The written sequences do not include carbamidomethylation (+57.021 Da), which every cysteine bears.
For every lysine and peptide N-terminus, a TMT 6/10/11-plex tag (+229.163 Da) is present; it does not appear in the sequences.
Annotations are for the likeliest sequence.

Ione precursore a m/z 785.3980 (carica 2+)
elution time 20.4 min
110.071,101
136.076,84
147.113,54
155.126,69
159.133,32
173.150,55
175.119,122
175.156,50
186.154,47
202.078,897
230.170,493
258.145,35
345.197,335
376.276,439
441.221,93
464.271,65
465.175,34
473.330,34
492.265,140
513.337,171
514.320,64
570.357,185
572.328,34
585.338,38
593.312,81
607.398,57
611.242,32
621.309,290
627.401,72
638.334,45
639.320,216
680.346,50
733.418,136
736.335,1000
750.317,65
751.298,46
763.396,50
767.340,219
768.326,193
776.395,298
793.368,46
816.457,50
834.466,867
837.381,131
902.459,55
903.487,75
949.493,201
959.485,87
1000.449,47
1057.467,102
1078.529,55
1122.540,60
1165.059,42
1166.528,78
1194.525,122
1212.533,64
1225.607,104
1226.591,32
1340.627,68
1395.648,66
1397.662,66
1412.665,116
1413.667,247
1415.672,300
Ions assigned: y1 +K 376.276, y2 +H 513.337, y3 +G 570.357, y4 +Y 733.418, y5 +T 834.466, y6 +N(+0.98) 949.493, y7 +E 1078.529, y8 +F 1225.607, b1 +D 345.197, b2 +F 492.265, b3 +E 621.309, b4 +N(+0.98) 736.335, b5 +T 837.381, b6 +Y 1000.449, b7 +G 1057.467, b8 +H 1194.525, y5-H2O 816.457, a2 464.271, a3 593.312, a8 1166.528, precursor-H2O²⁺ 776.395, Imm-H 110.071, Imm-Y 136.076, intact tag 230.170
First choice: DFEN(+0.98)TYGHK (very strong)
Mods: deamidation on N4 | Molecular formula: C65[13C]8H106N14[15N]2O22 | Theoretical neutral mass: 1568.7877 Da | Matched intensity: 58% | Cleavages seen: 8 of 8 | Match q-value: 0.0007 | Observed mass: 1568.781 Da | Stretches of unproven order: none

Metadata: The sample under study is from Chryseobacterium sp. P567. The protein sample was treated with trypsin for digestion. Fragmentation was carried out by HCD, with Orbitrap Exploris 480 as the instrument.